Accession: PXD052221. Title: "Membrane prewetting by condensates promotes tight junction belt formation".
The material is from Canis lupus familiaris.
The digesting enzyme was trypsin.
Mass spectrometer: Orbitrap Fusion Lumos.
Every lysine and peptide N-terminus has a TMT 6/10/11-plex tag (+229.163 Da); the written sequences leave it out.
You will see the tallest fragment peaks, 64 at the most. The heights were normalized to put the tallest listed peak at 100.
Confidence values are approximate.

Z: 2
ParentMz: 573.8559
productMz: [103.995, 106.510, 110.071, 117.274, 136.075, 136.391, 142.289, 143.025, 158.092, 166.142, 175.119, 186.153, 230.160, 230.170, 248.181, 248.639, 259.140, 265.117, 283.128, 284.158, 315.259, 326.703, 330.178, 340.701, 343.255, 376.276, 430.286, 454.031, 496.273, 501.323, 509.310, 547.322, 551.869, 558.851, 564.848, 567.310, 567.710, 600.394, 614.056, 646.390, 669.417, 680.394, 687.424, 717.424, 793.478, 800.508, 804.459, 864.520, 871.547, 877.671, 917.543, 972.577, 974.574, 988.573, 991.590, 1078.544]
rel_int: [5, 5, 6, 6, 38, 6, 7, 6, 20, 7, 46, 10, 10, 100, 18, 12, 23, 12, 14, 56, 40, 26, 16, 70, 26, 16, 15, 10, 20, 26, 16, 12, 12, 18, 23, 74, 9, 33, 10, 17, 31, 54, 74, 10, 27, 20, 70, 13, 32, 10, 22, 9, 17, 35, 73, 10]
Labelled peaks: y1-17 (158.092); y1 (175.119); tag ion (230.170); y2-17 (259.140); a1 (315.259); y3-17 (330.178); b1 (343.255); b2 (430.286); b3 (501.323); y5 (547.322); precursor-18^2 (564.848); b4 (600.394); y6 (646.390); b5-18 (669.417); b5 (687.424); y7 (717.424); b6 (800.508); y8 (804.459); b7 (871.547)
Sequence: ISAVSLATR (99%)
PTMs: only the fixed ones; Molecular formula: C47[13C]4H92N13[15N]O15; Error: +0.1 ppm; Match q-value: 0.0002; Source protein: ATP-dependent RNA helicase DHX29 (DHX29, A0A8C0PNU9); Taxon: Canis lupus; Observed mass: 1145.697 Da; Order not fixed by the main ion series: none